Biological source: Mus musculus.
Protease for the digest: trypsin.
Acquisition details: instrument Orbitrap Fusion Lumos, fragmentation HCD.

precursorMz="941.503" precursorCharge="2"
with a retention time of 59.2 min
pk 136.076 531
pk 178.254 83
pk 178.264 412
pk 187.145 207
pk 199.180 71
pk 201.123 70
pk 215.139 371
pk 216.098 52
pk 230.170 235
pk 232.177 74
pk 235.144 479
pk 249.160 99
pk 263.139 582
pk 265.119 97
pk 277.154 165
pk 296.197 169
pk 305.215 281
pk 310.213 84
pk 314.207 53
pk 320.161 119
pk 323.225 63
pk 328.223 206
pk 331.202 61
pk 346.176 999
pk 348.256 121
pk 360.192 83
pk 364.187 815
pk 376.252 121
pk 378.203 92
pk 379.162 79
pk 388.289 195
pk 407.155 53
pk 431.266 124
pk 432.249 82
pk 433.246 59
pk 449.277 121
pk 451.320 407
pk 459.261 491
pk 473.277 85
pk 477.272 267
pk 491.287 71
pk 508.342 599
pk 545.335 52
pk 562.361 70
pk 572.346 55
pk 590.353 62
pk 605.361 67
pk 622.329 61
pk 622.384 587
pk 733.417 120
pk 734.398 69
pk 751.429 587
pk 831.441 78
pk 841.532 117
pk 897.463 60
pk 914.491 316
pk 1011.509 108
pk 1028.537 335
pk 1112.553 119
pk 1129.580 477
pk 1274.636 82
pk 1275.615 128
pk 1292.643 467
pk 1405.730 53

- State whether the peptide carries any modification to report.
  Yes. Modification(s): a TMTpro tag on K13.

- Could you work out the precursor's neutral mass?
  A neutral mass of 1880.991 Da follows from (m/z − 1.00728) × 2.

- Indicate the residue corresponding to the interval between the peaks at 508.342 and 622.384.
  Taking the difference yields 114.042, in agreement with asparagine (N), residue mass 114.043.

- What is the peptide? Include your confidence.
  YVTLIYTNYENGK[+304.2071] 99%

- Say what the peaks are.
  346.176 [b3-H2O+]; 364.187 [b3+]; 508.342 [y2+]; 622.384 [y3+]; 751.429 [y4+]; 263.139 [b2+]; 136.076 [Imm-Y]; 459.261 [b4-H2O+]; 235.144 [a2+]; 1129.580 [y7+]; 1292.643 [y8+]; 451.320 [y1+]; 215.139 [internal TL]; 1028.537 [y6+]; 914.491 [y5+]; 305.215 [tag ion]; 477.272 [b4+]; 187.145 [internal TL-CO]; 328.223 [internal TLI]; 296.197 [internal VTL-H2O]; 277.154 [internal IY]; 1275.615 [y8-NH3+]; 449.277 [a4+]; 733.417 [y4-H2O+]; 1112.553 [y7-NH3+]; 1011.509 [y6-NH3+]; 249.160 [internal IY-CO]; 265.119 [internal YT]; 378.203 [internal IYT]; 310.213 [internal TLI-H2O]; 360.192 [internal IYT-H2O]; 1274.636 [y8-H2O+]; 379.162 [internal YTN]; 491.287 [internal TLIY]; 201.123 [internal VT]; 562.361 [a5+]; 734.398 [y4-NH3+]; 605.361 [y3-NH3+]; 590.353 [b5+]; 897.463 [y5-NH3+]; 572.346 [b5-H2O+]; 1405.730 [y9+]; 314.207 [internal VTL]; 407.155 [internal NYE]; 216.098 [internal TN]

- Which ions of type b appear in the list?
  b2, b3, b4 and b5.

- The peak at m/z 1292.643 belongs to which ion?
  m/z 1292.643 represents y8+, namely the last 8 residues (YTNYENGK), charge 1+.